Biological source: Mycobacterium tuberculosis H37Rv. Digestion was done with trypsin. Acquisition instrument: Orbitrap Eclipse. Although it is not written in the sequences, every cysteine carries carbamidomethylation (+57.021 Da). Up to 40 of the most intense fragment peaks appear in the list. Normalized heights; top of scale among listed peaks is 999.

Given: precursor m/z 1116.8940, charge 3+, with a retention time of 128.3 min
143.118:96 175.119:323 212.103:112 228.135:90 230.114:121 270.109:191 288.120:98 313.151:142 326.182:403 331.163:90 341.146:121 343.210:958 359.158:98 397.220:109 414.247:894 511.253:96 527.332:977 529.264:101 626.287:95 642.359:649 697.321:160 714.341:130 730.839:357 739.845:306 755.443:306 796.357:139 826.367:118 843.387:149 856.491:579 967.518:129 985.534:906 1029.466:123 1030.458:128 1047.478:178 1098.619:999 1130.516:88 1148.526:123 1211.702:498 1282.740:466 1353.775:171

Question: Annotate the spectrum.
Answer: 175.119 is y1, 343.210 is y3, 414.247 is y4, 527.332 is y5, 642.359 is y6, 755.443 is y7, 856.491 is y8, 985.534 is y9, 1098.619 is y10, 1211.702 is y11, 1282.740 is y12, 1353.775 is y13, 228.135 is b3, 529.264 is b6, 714.341 is b8, 843.387 is b9, 1047.478 is b11, 1148.526 is b12, 326.182 is y3-NH3, 397.220 is y4-NH3, 967.518 is y9-H2O, 511.253 is b6-H2O, 697.321 is b8-NH3, 826.367 is b9-NH3, 1029.466 is b11-H2O, 1030.458 is b11-NH3, 1130.516 is b12-H2O, 143.118 is a2, 212.103 is int(TQ-H2O), 230.114 is int(TQ), 270.109 is int(ADT-H2O), 288.120 is int(ADT), 313.151 is int(TTQ-H2O), 331.163 is int(TTQ), 359.158 is int(GATE)

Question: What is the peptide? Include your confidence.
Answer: GIGATENAEGFTTQTMVADTAALIETLDIAPAR
ID confidence: 99%